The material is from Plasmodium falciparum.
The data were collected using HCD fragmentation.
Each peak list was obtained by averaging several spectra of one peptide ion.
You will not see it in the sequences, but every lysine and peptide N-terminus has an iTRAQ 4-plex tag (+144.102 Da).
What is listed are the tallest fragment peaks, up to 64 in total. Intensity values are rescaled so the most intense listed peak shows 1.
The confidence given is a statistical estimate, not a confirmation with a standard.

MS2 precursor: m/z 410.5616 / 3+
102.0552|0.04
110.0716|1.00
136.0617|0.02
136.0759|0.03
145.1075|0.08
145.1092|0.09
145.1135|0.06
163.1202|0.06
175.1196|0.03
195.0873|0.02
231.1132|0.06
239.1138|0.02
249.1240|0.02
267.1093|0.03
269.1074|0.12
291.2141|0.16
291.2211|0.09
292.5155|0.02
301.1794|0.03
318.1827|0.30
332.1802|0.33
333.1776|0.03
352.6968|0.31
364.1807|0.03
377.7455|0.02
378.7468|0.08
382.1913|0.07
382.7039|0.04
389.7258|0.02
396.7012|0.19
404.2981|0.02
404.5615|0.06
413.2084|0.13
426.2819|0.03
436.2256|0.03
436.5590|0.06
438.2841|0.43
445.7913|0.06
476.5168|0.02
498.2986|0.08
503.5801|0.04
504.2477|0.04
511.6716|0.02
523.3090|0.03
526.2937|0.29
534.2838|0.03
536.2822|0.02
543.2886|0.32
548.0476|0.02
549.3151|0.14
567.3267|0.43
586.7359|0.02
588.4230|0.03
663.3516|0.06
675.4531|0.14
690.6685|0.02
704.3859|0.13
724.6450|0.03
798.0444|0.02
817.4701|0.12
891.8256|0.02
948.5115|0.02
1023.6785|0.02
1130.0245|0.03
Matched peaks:
102.06,immonium E
110.07,immonium H
145.11,whole tag
239.11,internal HE-CO
267.11,internal HE
291.21,y1
332.18,b4^2+
352.70,y4^2+
382.19,internal MIH
396.70,b5^2+
404.56,precursor-H2O^3+
413.21,b2
438.28,y2
498.30,a3
526.29,b3
549.32,y3-H2O
567.33,y3
663.35,b4
704.39,y4
817.47,y5
948.51,y6
Hits: {"HMIHEFK": 0.99}
Chemical formula: C51[13C]6H88N14[15N]2O12S
Calculated mass: 1228.6630 Da
Matched intensity: 65%
Bond coverage: 6 of 6
Residues whose order the peaks leave open: none